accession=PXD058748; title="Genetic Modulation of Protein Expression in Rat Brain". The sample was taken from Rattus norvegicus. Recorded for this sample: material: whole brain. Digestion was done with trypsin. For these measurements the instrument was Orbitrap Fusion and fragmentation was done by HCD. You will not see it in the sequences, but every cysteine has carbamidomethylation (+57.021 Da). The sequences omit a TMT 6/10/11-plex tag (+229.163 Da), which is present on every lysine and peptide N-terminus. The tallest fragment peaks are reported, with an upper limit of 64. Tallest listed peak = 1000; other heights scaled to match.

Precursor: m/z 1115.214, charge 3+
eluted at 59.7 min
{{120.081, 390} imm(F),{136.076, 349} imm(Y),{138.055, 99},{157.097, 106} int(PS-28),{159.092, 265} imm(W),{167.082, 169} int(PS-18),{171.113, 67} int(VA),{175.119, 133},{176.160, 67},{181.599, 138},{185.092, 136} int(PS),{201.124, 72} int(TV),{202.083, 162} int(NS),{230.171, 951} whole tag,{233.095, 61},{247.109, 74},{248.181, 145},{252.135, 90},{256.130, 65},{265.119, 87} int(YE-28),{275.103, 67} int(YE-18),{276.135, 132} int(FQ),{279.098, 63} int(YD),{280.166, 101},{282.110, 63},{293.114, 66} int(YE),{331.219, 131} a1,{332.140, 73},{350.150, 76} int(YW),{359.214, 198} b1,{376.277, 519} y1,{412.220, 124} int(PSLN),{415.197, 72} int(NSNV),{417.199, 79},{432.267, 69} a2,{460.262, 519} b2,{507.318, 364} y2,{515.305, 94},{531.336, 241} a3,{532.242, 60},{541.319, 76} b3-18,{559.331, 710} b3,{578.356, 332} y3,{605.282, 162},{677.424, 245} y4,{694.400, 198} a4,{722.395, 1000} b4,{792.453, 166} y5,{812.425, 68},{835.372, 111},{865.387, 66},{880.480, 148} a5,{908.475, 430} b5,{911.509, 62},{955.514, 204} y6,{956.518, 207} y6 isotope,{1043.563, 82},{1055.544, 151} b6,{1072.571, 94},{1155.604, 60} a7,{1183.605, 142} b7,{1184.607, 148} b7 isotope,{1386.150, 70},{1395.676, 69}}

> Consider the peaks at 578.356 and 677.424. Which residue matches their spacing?
Gap of 99.068 observed, consistent with residue mass 99.068 for valine (V).

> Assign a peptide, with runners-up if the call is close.
ETVYWFQYESDPSLNSNVYDVAMK (0.99)

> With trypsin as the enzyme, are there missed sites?
None present.